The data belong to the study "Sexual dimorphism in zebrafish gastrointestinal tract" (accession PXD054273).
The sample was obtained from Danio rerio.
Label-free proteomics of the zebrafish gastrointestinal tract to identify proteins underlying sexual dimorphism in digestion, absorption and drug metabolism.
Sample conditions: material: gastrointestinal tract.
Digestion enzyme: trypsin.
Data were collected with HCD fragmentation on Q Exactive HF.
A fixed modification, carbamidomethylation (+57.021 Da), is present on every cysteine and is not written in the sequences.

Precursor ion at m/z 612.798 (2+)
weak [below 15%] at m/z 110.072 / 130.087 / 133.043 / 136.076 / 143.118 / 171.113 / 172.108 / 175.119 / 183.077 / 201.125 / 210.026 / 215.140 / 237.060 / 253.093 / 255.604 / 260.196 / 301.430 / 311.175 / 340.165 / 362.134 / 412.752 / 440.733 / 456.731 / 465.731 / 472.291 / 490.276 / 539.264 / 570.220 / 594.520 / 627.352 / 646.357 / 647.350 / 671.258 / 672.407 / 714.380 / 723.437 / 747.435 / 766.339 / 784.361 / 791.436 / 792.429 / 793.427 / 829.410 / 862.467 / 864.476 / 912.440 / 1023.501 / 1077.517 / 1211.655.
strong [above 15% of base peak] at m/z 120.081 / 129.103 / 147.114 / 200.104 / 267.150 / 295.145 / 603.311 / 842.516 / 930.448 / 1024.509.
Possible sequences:
#1 FFTDSHETIK: 99%
Modified residues: none
Elemental formula: C56H81N13O18
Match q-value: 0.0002
Precursor neutral mass: 1223.581 Da
Fragment assignments: 110.072 [immonium H], 120.081 [immonium F], 129.103 [y(1)-H2O+], 130.087 [y(1)-NH3+], 147.114 [y(1)+], 215.140 [int(TI)], 260.196 [y(2)+], 267.150 [a(2)+], 295.145 [b(2)+], 456.731 [y(8)-H2O++], 465.731 [y(8)++], 539.264 [y(9)++], 627.352 [y(5)+], 714.380 [y(6)+], 829.410 [y(7)+], 912.440 [y(8)-H2O+], 930.448 [y(8)+], 1077.517 [y(9)+]